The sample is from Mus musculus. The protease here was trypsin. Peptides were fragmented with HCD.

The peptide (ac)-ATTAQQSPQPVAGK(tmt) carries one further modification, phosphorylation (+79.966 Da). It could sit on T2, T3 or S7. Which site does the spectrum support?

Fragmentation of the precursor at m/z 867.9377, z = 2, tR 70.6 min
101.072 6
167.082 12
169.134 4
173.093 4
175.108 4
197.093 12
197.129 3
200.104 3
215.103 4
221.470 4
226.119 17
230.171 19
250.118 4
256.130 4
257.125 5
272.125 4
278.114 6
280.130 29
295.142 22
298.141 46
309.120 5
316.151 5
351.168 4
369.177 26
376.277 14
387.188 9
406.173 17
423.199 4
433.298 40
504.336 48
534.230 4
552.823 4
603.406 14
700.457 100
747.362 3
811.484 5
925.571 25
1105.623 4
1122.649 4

S7 fits b3 at 316.151 and b4 at 387.188; the alternative, T3, fails to. Take b2 at 215.103, b3 at 316.151 and b4 at 387.188: this evidence fits S7 and not T2. The site is S7, that is, (ac)-ATTAQQS(ph)PQPVAGK(tmt).

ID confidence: 0.99
Annotation: 101.072: Imm-Q, 169.134: internal-PV-CO, 173.093: internal-TA, 197.093: b2-H2O, 197.129: internal-PV, 200.104: internal-AQ, 215.103: b2, 226.119: internal-PQ, 230.171: cleaved tag, 257.125: internal-QQ, 298.141: b3-H2O, 316.151: b3, 369.177: b4-H2O, 376.277: y1, 387.188: b4, 433.298: y2, 504.336: y3, 603.406: y4, 700.457: y5, 811.484: y6-NH3, 925.571: y7, 1122.649: y9-H3PO4